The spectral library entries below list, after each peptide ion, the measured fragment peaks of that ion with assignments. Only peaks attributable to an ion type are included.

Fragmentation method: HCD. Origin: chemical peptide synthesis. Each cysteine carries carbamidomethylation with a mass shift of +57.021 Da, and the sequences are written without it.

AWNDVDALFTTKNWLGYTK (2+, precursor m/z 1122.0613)
248.160; 18% (y2)
411.225; 10% (y3)
468.245; 39% (y4)
487.193; 17% (b4)
558.264; 9% (a5)
581.327; 12% (y5)
586.261; 12% (b5)
701.289; 20% (b6)
772.324; 11% (b7)
878.958; 28% (y15^2)
881.446; 19% (y7)
885.406; 18% (b8)
936.483; 12% (y16^2)
993.493; 34% (y17^2)
1009.546; 12% (y8)
1032.483; 14% (b9)
1049.004; 10% (b18^2)
1110.577; 22% (y9)
1113.057; 100% (parent-H2O^2)
1211.637; 35% (y10)
1358.699; 59% (y11)
1471.803; 21% (y12)
1542.848; 20% (y13)
1657.828; 21% (y14)
1775.893; 15% (b15)
Match confidence: near certain, 99%

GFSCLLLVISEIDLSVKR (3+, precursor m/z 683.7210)
120.081; 15% (imm F)
175.119; 6% (y1)
177.102; 45% (a2)
199.181; 4% (int(LL-CO))
205.097; 16% (b2)
227.175; 4% (int(LL))
248.069; 6% (int(SC))
292.129; 6% (b3)
361.153; 8% (int(SCL))
387.206; 3% (int(CLL))
474.237; 7% (int(SCLL))
489.316; 4% (y4)
523.794; 9% (y9^2)
565.242; 4% (b5)
580.338; 15% (y10^2)
586.678; 6% (y15^3)
602.396; 5% (y5)
615.688; 13% (y16^3)
629.872; 25% (y11^2)
664.714; 3% (y17^3)
677.715; 48% (parent-H2O^3)
678.326; 4% (b6)
686.414; 51% (y12^2)
717.427; 7% (y6)
742.956; 67% (y13^2)
799.498; 56% (y14^2)
830.512; 7% (y7)
879.513; 39% (y15^2)
914.023; 5% (y16-H2O^2)
923.029; 100% (y16^2)
959.558; 6% (y8)
1046.584; 16% (y9)
1159.669; 13% (y10)
1258.735; 7% (y11)
1371.809; 5% (y12)
Match confidence: near certain, 99%

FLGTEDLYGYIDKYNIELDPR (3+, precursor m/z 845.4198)
120.081; 20% (imm F)
233.165; 49% (a2)
261.159; 19% (b2)
272.171; 100% (y2)
318.181; 4% (b3)
629.325; 7% (y5)
645.289; 2% (b6-H2O)
663.300; 3% (b6)
742.408; 2% (y6)
758.372; 2% (b13^2)
769.891; 2% (y12^2)
776.383; 2% (b7)
798.406; 12% (y13^2)
839.418; 6% (parent-H2O^3)
856.453; 4% (y7)
879.937; 14% (y14^2)
896.921; 2% (b15^2)
897.423; 3% (b15^2 13C)
921.434; 2% (b8-H2O)
936.481; 5% (y15^2)
939.448; 2% (b8)
953.463; 2% (b16^2)
993.993; 10% (y16^2)
1019.514; 3% (y8)
1058.515; 9% (y17^2)
1109.036; 8% (y18^2)
1123.036; 4% (b19-H2O^2)
1128.545; 5% (y19-H2O^2)
1129.042; 8% (y19-NH3^2)
1132.045; 6% (b19^2)
1137.549; 78% (y19^2)
1147.615; 2% (y9)
1194.093; 5% (y20^2)
1262.639; 3% (y10)
Match confidence: near certain, 99%

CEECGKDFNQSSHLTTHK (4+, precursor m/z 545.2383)
110.071; 3% (imm H)
129.102; 5% (y1-H2O)
133.043; 4% (a1)
147.112; 4% (y1)
262.085; 7% (a2)
290.080; 9% (b2)
419.122; 2% (b3)
455.741; 2% (y8^2)
486.266; 3% (y4)
519.770; 2% (y9^2)
527.200; 4% (b13^3)
533.935; 6% (y14^3)
540.736; 96% (parent-H2O^4)
540.986; 100% (parent-NH3^4)
576.792; 5% (y10^2)
587.277; 12% (y15^3)
599.352; 4% (y5)
630.291; 25% (y16^3)
650.326; 3% (y11^2)
673.304; 6% (y17^3)
677.947; 3% (b17^3)
707.839; 5% (y12^2)
938.883; 2% (b16-H2O^2)
947.886; 2% (b16^2)
Match confidence: near certain, 99%

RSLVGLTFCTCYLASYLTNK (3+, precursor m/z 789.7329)
120.081; 18% (imm F)
129.102; 9% (y1-H2O)
133.043; 14% (imm C(cam))
136.076; 20% (imm Y)
261.156; 16% (y2)
355.220; 7% (b7-H2O^2)
362.203; 33% (y3)
364.227; 7% (b7^2)
428.755; 14% (b8-H2O^2)
456.292; 15% (b4)
475.288; 18% (y4)
626.398; 34% (b6)
638.351; 23% (y5)
648.316; 8% (b11^2)
709.435; 16% (b7-H2O)
720.842; 7% (b12-H2O^2)
725.382; 61% (y6)
727.445; 39% (b7)
729.846; 19% (b12^2)
786.390; 10% (b13^2)
796.419; 100% (y7)
874.516; 37% (b8)
909.504; 58% (y8)
1034.543; 18% (b9)
1072.566; 41% (y9)
1135.595; 12% (b10)
1232.600; 23% (y10)
1295.623; 18% (b11)
1333.644; 26% (y11)
1458.681; 13% (b12)
1493.669; 8% (y12)
Match confidence: near certain, 99%